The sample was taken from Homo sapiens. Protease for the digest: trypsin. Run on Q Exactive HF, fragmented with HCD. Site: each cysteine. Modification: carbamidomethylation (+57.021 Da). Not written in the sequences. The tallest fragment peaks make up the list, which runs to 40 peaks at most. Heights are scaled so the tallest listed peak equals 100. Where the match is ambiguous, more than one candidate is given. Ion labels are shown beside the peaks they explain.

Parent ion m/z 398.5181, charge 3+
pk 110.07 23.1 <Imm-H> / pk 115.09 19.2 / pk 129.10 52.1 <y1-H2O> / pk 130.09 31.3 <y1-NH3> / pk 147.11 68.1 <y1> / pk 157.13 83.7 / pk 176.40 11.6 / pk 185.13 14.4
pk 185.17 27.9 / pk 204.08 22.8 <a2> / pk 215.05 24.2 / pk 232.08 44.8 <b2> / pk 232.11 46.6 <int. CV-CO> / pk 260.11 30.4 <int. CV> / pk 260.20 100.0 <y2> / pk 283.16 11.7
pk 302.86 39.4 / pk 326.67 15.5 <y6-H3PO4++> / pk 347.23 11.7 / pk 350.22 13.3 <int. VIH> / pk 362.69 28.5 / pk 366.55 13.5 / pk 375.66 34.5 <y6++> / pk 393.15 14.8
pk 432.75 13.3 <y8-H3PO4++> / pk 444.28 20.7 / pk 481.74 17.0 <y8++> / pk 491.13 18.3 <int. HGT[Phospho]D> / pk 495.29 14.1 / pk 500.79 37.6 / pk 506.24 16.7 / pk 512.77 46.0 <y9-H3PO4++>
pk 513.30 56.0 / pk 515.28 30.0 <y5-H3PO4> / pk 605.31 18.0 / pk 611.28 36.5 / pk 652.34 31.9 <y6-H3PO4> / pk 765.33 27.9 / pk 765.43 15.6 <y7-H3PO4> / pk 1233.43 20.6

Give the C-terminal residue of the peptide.
K, that is, lysine.

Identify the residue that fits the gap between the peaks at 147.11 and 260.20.
Taking the difference yields 113.09, in agreement with leucine or isoleucine (L/I), residue mass 113.08.

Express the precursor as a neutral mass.
1192.532 Da, where the mass equals 3 times (m/z − 1.00728).

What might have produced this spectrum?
{"ACVIHGT[Phospho]DLK": 0.99}

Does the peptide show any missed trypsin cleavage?
No.

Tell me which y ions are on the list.
y1, y2, y6 and y8.

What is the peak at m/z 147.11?
That peak, m/z 147.11, is y1: the last residue (K), charge 1+.